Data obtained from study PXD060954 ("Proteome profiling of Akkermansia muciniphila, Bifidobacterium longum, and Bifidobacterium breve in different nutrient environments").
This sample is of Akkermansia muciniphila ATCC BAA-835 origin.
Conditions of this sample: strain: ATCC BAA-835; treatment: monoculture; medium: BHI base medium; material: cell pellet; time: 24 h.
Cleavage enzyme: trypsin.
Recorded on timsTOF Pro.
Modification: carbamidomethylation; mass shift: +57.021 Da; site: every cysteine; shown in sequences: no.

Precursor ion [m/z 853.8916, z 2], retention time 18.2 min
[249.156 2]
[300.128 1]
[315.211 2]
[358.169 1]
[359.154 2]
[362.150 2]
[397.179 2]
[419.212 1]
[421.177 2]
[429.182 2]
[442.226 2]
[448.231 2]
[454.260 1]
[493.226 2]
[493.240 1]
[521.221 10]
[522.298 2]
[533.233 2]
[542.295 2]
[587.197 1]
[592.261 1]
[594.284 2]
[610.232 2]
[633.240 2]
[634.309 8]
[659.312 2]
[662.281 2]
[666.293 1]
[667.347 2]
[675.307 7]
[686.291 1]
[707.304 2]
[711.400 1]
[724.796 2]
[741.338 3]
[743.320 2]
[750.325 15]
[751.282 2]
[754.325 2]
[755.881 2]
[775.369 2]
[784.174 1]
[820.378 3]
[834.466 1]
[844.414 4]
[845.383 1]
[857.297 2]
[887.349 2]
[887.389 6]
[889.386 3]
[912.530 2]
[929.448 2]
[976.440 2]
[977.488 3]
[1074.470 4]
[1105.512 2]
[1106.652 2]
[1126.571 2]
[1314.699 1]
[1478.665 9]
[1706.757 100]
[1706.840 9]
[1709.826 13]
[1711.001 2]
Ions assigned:
mz,ion
1706.76,parent
750.33,y6
521.22,b4
1478.67,y11
634.31,b5
675.31,y10++
887.39,y7
820.38,b6
493.23,a4
845.38,parent-NH3++
493.24,y4
666.29,y10-H2O++
First choice: DLEYIWHPCSQMK
Conf.: 0.90
PTMs: only the fixed ones
Calculated mass: 1705.7592 Da
Intensity explained: 59%
Bond coverage: 7 of 12
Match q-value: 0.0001
Protein match: Adenosylmethionine-8-amino-7-oxononanoate aminotransferase (bioA, B2UNW1)
Residues: 10-22
Measured neutral mass: 1705.769 Da